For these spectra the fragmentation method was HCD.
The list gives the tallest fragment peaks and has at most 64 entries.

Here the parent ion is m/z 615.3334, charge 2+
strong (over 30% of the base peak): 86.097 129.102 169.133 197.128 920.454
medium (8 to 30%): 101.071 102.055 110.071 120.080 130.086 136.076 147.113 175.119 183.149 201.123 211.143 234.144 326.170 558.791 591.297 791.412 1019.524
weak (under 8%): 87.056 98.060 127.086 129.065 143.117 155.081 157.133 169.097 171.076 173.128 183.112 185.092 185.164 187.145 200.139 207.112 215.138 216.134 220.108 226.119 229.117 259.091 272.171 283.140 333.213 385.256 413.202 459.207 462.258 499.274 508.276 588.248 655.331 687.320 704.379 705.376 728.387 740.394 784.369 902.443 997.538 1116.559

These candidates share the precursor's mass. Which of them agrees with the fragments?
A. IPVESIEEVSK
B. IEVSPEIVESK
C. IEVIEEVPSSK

Option A.

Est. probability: 99%
What each peak is: imm L/I = 86.097, imm E = 102.055, y1-H2O = 129.102, y1-NH3 = 130.086, y1 = 147.113, PV-CO internal = 169.133, SI-CO internal = 173.128, SI-H2O internal = 183.112, a2 = 183.149, PV internal = 197.128, SI internal = 201.123, b2 = 211.143, y2-H2O = 216.134, VE internal = 229.117, y2 = 234.144, EE internal = 259.091, PVE internal = 326.170, y3 = 333.213, PVES internal = 413.202, ESIE internal = 459.207, y4 = 462.258, b5-H2O = 508.276, y10^2 = 558.791, y5 = 591.297, PVESIE internal = 655.331, y6 = 704.379, y7 = 791.412, y8-H2O = 902.443, y8 = 920.454, y9 = 1019.524